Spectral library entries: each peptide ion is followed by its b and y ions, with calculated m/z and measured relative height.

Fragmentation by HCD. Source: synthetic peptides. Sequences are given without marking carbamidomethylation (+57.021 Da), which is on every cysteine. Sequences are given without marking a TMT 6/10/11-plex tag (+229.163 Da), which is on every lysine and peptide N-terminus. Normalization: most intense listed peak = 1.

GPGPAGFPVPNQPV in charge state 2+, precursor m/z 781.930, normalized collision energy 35
118.0863(0.06) <y1>
215.1390(1.00) <y2>
287.1917(0.08) <b1>
343.1976(0.05) <y3>
384.2444(0.02) <b2>
441.2659(0.12) <b3>
457.2405(0.01) <y4>
554.2933(0.22) <y5>
609.3558(0.17) <b5>
666.3773(0.38) <b6>
750.4145(0.02) <y7>
813.4457(0.95) <b7>
910.4984(0.15) <b8>
1009.5668(0.76) <b9>
1220.6625(0.06) <b11>
1348.7211(0.07) <b12>

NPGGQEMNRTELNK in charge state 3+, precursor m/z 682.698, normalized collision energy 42
344.2131(1.00) <b1>
376.2757(0.25) <y1>
441.2659(0.04) <b2>
490.3187(0.28) <y2>
495.3007(0.02) <y6 2+>
498.2874(0.13) <b3>
552.3221(0.02) <y7 2+>
555.3088(0.11) <b4>
603.4027(0.22) <y3>
607.3009(0.04) <b9 2+>
617.8424(0.10) <y8 2+>
682.3637(0.11) <y9 2+>
683.3674(0.37) <b5>
722.3460(0.04) <b11 2+>
732.4453(0.13) <y4>
774.9037(0.04) <y11 2+>
803.4144(0.07) <y12 2+>
812.4100(0.21) <b6>
833.4930(0.16) <y5>
835.9095(0.02) <b13 2+>
851.9409(0.45) <y13 2+>
943.4505(0.04) <b7>
1057.4934(0.04) <b8>

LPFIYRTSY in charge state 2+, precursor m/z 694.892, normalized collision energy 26
182.0812(0.02) <y1>
269.1132(0.02) <y2>
343.2543(0.51) <b1>
510.3156(0.10) <b6 2+>
523.7689(0.02) <y8 2+>
560.8395(0.02) <b7 2+>
587.3754(0.03) <b3>
604.3555(0.34) <b8 2+>
689.3253(0.03) <y5>
700.4595(0.10) <b4>
802.4094(0.02) <y6>
863.5228(0.03) <b5>
949.4778(0.03) <y7>
1046.5305(1.00) <y8>

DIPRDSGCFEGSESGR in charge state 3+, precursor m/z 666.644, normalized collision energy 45
175.1190(0.52) <y1>
232.1404(0.09) <y2>
319.1725(0.39) <y3>
345.1971(1.00) <b1>
356.2212(0.06) <b4 2+>
413.7346(0.11) <b5 2+>
448.2150(0.06) <y4>
458.2812(0.61) <b2>
485.7614(0.05) <b7 2+>
535.2471(0.06) <y5>
555.3340(0.03) <b3>
565.7767(0.12) <b8 2+>
592.2686(0.33) <y6>
639.3109(0.03) <b9 2+>
703.8322(0.07) <b10 2+>
721.3111(0.13) <y7>
732.3430(0.07) <b11 2+>
770.8259(0.03) <y14 2+>
775.8589(0.02) <b12 2+>
827.3679(0.07) <y15 2+>
868.3795(0.09) <y8>
1028.4102(0.02) <y9>
1085.4316(0.04) <y10>
1172.4636(0.07) <y11>
1287.4906(0.05) <y12>

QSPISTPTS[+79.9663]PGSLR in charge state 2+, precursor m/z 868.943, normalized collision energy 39
175.1190(0.32) <y1>
288.2030(0.07) <y2>
358.2288(0.71) <b1>
375.2350(0.05) <y3>
432.2565(0.03) <y4>
445.2608(0.63) <b2>
529.3093(1.00) <y5>
655.3976(0.19) <b4>
742.4297(0.23) <b5>
843.4774(0.30) <b6>
894.4081(0.02) <y8>
1041.5778(0.02) <b8>

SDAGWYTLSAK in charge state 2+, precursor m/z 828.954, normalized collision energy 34
317.2022(0.20) <b1>
376.2757(0.62) <y1>
432.2292(1.00) <b2>
447.3128(0.32) <y2>
503.2663(0.28) <b3>
534.3448(0.58) <y3>
560.2878(0.30) <b4>
647.4290(0.28) <y4>
746.3671(0.50) <b5>
748.4766(0.41) <y5>
909.4304(0.35) <b6>
911.5400(0.44) <y6>
1010.4781(0.26) <b7>
1097.6193(0.12) <y7>
1123.5621(0.19) <b8>
1154.6407(0.19) <y8>
1210.5941(0.14) <b9>
1225.6779(0.33) <y9>
1281.6312(0.10) <b10>
1340.7048(0.09) <y10>

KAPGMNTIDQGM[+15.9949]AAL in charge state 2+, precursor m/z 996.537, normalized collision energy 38
132.1019(0.02) <y1>
203.1390(0.03) <y2>
274.1761(0.02) <y3>
579.8389(0.60) <b7 2+>
587.4281(0.52) <b1>
636.3809(0.26) <b8 2+>
658.4652(0.40) <b2>
693.8944(1.00) <b9 2+>
757.9237(0.30) <b10 2+>
786.4344(0.54) <b11 2+>
812.5394(0.06) <b4>
859.9521(0.09) <b12 2+>
895.4707(0.03) <b13 2+>
943.5800(0.07) <b5>
1057.6228(0.12) <b6>
1158.6705(0.13) <b7>
1271.7546(0.06) <b8>
1386.7815(0.12) <b9>
1514.8401(0.02) <b10>
1571.8616(0.02) <b11>